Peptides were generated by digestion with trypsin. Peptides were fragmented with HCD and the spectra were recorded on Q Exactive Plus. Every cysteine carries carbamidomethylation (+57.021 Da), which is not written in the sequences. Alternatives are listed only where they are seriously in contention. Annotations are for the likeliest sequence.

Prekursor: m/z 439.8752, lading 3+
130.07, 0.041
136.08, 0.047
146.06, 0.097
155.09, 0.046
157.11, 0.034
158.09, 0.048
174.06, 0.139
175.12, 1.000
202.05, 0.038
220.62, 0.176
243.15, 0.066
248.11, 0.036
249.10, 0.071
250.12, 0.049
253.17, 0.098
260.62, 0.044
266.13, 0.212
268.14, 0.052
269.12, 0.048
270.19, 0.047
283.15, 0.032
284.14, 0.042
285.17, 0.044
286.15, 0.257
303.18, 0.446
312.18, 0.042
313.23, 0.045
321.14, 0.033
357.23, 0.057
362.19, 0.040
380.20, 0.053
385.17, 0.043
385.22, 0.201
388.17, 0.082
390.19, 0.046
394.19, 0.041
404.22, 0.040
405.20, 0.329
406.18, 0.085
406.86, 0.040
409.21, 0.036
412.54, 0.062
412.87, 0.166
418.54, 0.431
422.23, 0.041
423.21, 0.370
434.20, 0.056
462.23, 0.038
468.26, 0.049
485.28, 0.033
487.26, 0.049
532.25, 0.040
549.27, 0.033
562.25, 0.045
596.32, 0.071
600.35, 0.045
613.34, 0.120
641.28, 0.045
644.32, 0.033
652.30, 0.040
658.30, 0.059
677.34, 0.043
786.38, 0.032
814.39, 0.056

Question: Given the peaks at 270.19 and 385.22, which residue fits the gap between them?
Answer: A gap of 115.03 fits aspartate (D), residue mass 115.03.

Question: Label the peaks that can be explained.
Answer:
y1	175.12
y2	303.18
p-64^3+	418.54
y3-17	423.21
y2-17	286.15
int HQ	266.13
b3	385.22
y3^2+	220.62
b2-17	253.17
b5-64	596.32
y4	658.30
a3	357.23
b6-64	814.39
p-17^3+	434.20
b4-64	468.26
y1-17	158.09
b2	270.19
y4-17	641.28
y2-18	285.17
y5-17^2+	385.17
y3-18	422.23
b4	532.25
y1-18	157.11
y4-17^2+	321.14

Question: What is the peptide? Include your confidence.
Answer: {"IRDM[+15.9949]QW[+31.9898]HQR": "90%"}

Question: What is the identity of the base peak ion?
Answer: The peak at m/z 175.12 is assigned to y1, which represents the last residue (R), charge 1+.

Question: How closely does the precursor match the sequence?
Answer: Calculation gives m/z 439.8754, hence an error of -0.5 ppm.

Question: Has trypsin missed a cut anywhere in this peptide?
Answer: 1 missed: after R2.

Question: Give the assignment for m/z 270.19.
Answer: Peak at m/z 270.19, assigned b2: the first 2 residues (IR), charge 1+.